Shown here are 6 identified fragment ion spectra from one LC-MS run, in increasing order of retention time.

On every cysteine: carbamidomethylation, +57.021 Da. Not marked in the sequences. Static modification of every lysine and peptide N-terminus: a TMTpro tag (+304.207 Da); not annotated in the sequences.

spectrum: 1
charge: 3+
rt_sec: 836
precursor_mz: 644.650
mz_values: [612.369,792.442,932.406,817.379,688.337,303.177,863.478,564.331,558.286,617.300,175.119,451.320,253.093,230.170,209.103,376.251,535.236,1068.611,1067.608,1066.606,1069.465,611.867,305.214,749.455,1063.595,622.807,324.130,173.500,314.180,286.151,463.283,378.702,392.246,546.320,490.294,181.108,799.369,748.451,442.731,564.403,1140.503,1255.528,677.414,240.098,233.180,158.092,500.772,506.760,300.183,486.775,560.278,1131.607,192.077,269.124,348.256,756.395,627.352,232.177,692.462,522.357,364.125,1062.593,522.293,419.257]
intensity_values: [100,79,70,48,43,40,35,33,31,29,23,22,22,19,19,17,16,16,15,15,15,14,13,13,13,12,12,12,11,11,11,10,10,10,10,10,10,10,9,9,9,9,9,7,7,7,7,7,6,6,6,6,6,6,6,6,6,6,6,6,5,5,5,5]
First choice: ASTLDAHDEAGGAEQR
Probability correct: 0.99
Formula: C72[13C]7H127N23[15N]2O31 | Monoisotopic mass: 1930.9305 Da | Share of listed intensity explained: 62% | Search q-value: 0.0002 | From protein: Serine/threonine-protein phosphatase 4 regulatory subunit 1 (Ppp4r1, Q8VI02)
Marked peaks: 158.092 y1-17, 175.119 y1, 181.108 int(AH-28), 209.103 int(AH), 253.093 int(HD), 286.151 y2-17, 303.177 y2, 305.214 intact tag, 324.130 int(DAH), 348.256 a1, 376.251 b1, 463.283 b2, 500.772 b7^2+, 535.236 y10^2+, 546.320 b3-18, 558.286 b8^2+, 560.278 y5, 564.331 b3, 617.300 y6, 622.807 b9^2+, 677.414 b4, 688.337 y7, 792.442 b5, 799.369 y8-18, 817.379 y8, 863.478 b6, 932.406 y9, 1069.465 y10, 1140.503 y11, 1255.528 y12

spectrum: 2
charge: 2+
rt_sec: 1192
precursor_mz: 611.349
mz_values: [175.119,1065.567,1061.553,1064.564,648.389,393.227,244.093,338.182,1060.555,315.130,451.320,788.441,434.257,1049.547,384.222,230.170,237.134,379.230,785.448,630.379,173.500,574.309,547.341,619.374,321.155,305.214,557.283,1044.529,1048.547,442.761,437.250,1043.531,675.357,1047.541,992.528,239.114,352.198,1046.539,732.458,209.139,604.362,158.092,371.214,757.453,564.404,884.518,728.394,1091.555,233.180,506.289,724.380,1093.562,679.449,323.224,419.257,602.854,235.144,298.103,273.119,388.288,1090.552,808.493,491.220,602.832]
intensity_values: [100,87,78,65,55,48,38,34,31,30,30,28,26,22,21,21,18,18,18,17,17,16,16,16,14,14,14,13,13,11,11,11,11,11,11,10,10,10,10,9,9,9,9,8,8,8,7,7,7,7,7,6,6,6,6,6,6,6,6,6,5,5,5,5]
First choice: ELTHVYR
Probability correct: 0.99
Formula: C49[13C]7H89N13[15N]2O15 | Monoisotopic mass: 1220.6838 Da | Share of listed intensity explained: 42% | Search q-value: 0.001 | From protein: Oxysterol-binding protein (Osbp, D4A9D8)
Marked peaks: 158.092 y1-17, 175.119 y1, 305.214 intact tag, 321.155 y2-17, 338.182 y2, 352.198 int(LTH), 384.222 b4-18^2+, 393.227 b4^2+, 434.257 b1, 437.250 y3, 442.761 b5^2+, 547.341 b2, 557.283 y4-17, 574.309 y4, 602.832 prec-17^2+, 630.379 b3-18, 648.389 b3, 675.357 y5, 757.453 a4, 785.448 b4, 788.441 y6, 884.518 b5

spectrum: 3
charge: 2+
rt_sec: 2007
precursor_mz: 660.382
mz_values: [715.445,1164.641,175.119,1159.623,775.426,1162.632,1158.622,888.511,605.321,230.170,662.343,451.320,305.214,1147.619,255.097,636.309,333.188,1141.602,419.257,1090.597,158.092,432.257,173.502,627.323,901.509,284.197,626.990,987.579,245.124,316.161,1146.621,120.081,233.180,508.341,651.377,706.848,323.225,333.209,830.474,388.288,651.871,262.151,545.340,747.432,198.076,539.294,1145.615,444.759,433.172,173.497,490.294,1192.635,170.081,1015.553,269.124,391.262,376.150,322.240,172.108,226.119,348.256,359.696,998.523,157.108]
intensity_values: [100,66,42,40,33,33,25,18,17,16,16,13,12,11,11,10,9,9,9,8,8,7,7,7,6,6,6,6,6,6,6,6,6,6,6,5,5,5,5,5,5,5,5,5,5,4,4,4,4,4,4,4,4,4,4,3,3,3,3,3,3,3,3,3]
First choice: NADGLIVASR
Probability correct: 0.99
Formula: C50[13C]7H99N15[15N]2O18 | Monoisotopic mass: 1318.7530 Da | Share of listed intensity explained: 48% | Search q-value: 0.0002 | From protein: tRNA (adenine(58)-N(1))-methyltransferase non-catalytic subunit TRM6 (Trmt6, A6HQH3)
Marked peaks: 157.108 y1-18, 158.092 y1-17, 175.119 y1, 245.124 y2-17, 262.151 y2, 284.197 int(GLI), 305.214 intact tag, 316.161 y3-17, 333.188 y3, 391.262 a1, 419.257 b1, 432.257 y4, 490.294 b2, 545.340 y5, 605.321 b3, 651.377 prec-18^2+, 651.871 prec-17^2+, 662.343 b4, 715.445 y7, 747.432 a5, 775.426 b5, 830.474 y8, 888.511 b6, 901.509 y9, 987.579 b7

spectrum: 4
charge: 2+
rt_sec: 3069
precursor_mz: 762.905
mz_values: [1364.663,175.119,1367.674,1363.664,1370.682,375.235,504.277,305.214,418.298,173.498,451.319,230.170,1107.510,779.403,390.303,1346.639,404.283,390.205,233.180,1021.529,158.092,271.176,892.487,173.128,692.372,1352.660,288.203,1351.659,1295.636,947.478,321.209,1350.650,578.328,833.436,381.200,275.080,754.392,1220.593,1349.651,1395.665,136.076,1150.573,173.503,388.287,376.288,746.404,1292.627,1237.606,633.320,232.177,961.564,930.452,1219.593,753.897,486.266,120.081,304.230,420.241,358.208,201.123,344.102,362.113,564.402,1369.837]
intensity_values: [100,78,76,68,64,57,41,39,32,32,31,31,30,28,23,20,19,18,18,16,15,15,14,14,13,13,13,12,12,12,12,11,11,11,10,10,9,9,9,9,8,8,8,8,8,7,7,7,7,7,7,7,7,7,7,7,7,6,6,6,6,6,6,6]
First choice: LCNSLEESIR
Probability correct: 0.99
Formula: C57[13C]7H110N16[15N]2O22S | Monoisotopic mass: 1523.7938 Da | Share of listed intensity explained: 47% | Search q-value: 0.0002 | From protein: UPF2, regulator of nonsense mediated mRNA decay (Upf2, A0ABK0L3P4)
Marked peaks: 158.092 y1-17, 173.128 int(SL-28), 175.119 y1, 201.123 int(SL), 271.176 y2-17, 275.080 int(CN), 288.203 y2, 305.214 intact tag, 344.102 int(CNS-18), 358.208 y3-17, 362.113 int(CNS), 375.235 y3, 390.303 a1, 418.298 b1, 486.266 y4-18, 504.277 y4, 578.328 b2, 633.320 y5, 692.372 b3, 746.404 y6, 753.897 prec-18^2+, 754.392 prec-17^2+, 779.403 b4, 833.436 y7, 892.487 b5, 930.452 y8-17, 947.478 y8, 1021.529 b6, 1107.510 y9, 1150.573 b7, 1219.593 b8-18, 1220.593 b8-18 13C, 1237.606 b8

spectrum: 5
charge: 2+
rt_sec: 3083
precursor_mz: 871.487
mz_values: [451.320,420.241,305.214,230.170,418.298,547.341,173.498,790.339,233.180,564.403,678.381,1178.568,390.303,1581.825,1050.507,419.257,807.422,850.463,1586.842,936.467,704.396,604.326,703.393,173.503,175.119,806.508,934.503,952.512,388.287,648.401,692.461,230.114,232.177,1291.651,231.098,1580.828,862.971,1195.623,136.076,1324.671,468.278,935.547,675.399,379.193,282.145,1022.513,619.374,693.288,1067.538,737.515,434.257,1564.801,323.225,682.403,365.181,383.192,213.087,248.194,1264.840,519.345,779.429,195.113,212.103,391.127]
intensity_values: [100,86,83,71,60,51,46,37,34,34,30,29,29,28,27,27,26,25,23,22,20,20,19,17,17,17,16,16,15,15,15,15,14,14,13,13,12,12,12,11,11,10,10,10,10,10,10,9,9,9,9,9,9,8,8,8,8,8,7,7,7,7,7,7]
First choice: LEMEENQLK
Probability correct: 0.99
Formula: C63[13C]14H130N14[15N]4O24S | Monoisotopic mass: 1740.9577 Da | Share of listed intensity explained: 45% | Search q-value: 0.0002 | From protein: Janus kinase and microtubule-interacting protein 1 (Jakmip1, Q3SWS9)
Marked peaks: 305.214 intact tag, 390.303 a1, 418.298 b1, 451.320 y1, 468.278 y5^2+, 519.345 a2, 547.341 b2, 564.403 y2, 678.381 b3, 692.461 y3, 779.429 a4, 806.508 y4, 807.422 b4, 862.971 prec-17^2+, 935.547 y5, 936.467 b5, 1022.513 a6, 1050.507 b6, 1178.568 b7, 1195.623 y7, 1291.651 b8, 1324.671 y8

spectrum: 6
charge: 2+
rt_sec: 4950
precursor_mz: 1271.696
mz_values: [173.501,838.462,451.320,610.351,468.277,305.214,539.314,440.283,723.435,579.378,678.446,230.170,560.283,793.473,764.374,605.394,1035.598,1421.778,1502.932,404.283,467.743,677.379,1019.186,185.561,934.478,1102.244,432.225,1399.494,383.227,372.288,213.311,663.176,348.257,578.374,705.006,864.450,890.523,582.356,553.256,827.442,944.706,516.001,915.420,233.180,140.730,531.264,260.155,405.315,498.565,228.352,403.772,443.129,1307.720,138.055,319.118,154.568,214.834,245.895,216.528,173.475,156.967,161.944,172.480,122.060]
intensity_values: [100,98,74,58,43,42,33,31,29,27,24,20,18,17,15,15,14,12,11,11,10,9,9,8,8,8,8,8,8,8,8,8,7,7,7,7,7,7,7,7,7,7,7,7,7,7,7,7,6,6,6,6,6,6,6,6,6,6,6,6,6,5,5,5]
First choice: YAAIDPSVVSAEELDVQK
Probability correct: 0.99
Formula: C101[13C]14H186N22[15N]4O37 | Monoisotopic mass: 2541.3823 Da | Share of listed intensity explained: 52% | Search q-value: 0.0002 | From protein: Maspardin (Spg21, Q5XIC4)
Marked peaks: 305.214 intact tag, 383.227 int(PSVV), 440.283 a1, 451.320 y1, 468.277 b1, 539.314 b2, 579.378 y2, 582.356 a3, 610.351 b3, 678.446 y3, 723.435 b4, 793.473 y4, 838.462 b5, 1035.598 y6, 1307.720 b10, 1421.778 y10

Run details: Organism(s): Rattus norvegicus. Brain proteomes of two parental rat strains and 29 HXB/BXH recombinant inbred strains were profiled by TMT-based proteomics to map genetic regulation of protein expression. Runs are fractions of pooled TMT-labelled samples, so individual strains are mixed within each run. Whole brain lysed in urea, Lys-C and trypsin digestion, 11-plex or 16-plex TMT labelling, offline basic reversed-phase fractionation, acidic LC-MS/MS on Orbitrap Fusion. Experimental condition: material: whole brain. The digest was prepared with trypsin. Measured on Orbitrap Fusion (HCD).